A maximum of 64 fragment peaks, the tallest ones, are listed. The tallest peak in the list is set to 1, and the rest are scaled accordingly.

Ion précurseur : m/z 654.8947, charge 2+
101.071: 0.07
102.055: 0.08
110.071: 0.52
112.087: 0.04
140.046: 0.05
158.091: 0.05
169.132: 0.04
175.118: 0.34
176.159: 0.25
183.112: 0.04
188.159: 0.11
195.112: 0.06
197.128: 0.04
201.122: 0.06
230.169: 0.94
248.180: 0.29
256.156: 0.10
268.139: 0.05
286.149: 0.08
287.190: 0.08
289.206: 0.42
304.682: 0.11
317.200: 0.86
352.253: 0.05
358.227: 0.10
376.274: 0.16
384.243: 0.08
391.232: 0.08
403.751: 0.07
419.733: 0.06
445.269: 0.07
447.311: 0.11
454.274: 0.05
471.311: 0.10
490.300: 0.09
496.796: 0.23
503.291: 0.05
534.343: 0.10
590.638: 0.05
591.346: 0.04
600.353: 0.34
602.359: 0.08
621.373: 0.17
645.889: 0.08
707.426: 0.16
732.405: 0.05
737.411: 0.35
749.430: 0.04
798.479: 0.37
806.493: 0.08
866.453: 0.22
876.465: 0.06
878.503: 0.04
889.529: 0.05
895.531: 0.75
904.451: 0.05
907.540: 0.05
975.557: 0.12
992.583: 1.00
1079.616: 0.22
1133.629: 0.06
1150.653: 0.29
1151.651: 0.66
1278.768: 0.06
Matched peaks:
- y1+, 175.118
- y4+, 503.291
- y5+, 602.359
- y7+, 798.479
- y8+, 895.531
- y9+, 992.583
- y9++, 496.796
- b1+, 317.200
- b5+, 707.426
- b6+, 806.493
- b7+, 907.540
- y1-NH3+, 158.091
- y2-NH3+, 286.149
- y7-NH3++, 391.232
- y8-NH3+, 878.503
- y9-NH3+, 975.557
- b7-H2O+, 889.529
- a1+, 289.206
- precursor-H2O++, 645.889
- int PV-CO, 169.132
- int VT-H2O, 183.112
- int PP, 195.112
- int PV, 197.128
- int VT, 201.122
- int PPPVV, 490.300
- int PPPVVT, 591.346
- imm Q, 101.071
- imm R-NH3, 112.087
- whole tag, 230.169
First choice: (+229.16)-SPPPVVTVQR
Reliability: secure, 99%
Runners-up: none
Modified residues: a TMT 6/10/11-plex tag on the N-terminus
Theoretical neutral mass: 1307.7764 Da
Precursor mass error: -1.2 ppm
Bonds covered: 7 of 9
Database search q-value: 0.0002
From protein: Ig-like domain-containing protein (NEMVEDRAFT_v1g2183, A7T5G7)
Protein's organism: Nematostella vectensis

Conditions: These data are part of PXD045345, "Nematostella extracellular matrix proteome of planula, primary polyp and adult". Taxonomy: Nematostella vectensis. Conditions of this sample: material: decellularized mesoglea (extracellular matrix). Cleavage enzyme: trypsin. Acquired on Q Exactive.